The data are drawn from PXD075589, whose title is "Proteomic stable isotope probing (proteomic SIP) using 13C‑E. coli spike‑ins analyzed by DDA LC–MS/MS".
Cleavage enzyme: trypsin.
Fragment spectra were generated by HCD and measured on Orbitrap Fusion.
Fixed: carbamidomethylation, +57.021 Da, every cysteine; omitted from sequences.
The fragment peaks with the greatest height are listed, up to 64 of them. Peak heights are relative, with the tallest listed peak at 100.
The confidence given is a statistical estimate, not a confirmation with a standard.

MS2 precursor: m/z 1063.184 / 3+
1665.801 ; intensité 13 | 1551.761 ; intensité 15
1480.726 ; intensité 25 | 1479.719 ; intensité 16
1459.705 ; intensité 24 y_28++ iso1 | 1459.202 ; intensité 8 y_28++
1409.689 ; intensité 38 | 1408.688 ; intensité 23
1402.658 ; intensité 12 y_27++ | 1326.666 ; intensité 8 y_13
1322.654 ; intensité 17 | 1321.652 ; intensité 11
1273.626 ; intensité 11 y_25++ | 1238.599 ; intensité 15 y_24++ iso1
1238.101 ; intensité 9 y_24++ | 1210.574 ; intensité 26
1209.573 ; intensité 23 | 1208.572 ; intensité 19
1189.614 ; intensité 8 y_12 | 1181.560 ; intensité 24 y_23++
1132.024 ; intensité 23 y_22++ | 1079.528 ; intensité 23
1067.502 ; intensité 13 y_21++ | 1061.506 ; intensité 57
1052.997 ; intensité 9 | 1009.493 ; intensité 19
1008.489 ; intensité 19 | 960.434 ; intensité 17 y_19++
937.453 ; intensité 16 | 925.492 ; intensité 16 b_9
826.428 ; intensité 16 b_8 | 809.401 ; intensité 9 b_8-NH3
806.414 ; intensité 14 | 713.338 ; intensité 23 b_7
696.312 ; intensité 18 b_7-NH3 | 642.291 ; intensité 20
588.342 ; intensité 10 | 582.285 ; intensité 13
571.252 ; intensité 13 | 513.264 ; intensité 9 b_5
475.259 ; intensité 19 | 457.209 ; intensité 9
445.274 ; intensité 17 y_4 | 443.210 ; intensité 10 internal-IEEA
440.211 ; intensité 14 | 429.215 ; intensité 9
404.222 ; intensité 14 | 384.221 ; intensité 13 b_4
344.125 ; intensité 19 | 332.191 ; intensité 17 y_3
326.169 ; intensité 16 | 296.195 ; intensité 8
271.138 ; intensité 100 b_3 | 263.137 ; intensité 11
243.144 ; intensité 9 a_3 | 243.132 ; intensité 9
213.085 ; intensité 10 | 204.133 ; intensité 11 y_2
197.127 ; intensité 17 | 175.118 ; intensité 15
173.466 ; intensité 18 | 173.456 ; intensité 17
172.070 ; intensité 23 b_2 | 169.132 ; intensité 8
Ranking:
1. NGVIEEALVETIGCSGMTHSAAMAAEILQGK: very strong
PTMs: only the fixed ones
Explained intensity: 41%
Bonds covered: 15 of 30
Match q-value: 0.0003